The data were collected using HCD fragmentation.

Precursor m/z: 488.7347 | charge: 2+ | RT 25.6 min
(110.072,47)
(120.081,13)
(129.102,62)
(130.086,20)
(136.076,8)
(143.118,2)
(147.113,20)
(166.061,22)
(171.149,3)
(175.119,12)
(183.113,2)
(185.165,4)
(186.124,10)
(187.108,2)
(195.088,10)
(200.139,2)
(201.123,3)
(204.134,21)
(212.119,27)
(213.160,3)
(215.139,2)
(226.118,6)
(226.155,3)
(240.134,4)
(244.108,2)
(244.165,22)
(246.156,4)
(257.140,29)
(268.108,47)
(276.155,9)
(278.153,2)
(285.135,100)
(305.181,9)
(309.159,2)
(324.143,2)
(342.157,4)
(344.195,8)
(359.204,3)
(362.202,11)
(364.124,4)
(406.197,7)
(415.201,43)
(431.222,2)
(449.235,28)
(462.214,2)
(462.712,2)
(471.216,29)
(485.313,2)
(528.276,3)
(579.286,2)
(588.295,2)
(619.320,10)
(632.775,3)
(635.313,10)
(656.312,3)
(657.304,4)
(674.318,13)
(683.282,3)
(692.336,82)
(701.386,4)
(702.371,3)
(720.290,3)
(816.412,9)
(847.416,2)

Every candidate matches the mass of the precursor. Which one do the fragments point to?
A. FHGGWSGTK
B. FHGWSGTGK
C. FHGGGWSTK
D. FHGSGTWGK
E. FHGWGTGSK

B
Match counts for b and y ions: 7 for A, 10 for B, 6 for C, 7 for D and 7 for E.

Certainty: almost certain
Ion assignments:
110.072  Imm-H
120.081  Imm-F
129.102  y1-H2O
130.086  y1-NH3
147.113  y1
186.124  y2-H2O
187.108  y2-NH3
195.088  int. HG
204.134  y2
244.108  int. GW
257.140  a2
285.135  b2
305.181  y3
309.159  y6-H2O(2+)
324.143  b3-H2O
342.157  b3
344.195  y4-H2O
362.202  y4
406.197  y8-H2O(2+)
415.201  y8(2+)
431.222  y5-H2O
449.235  y5
635.313  y6
692.336  y7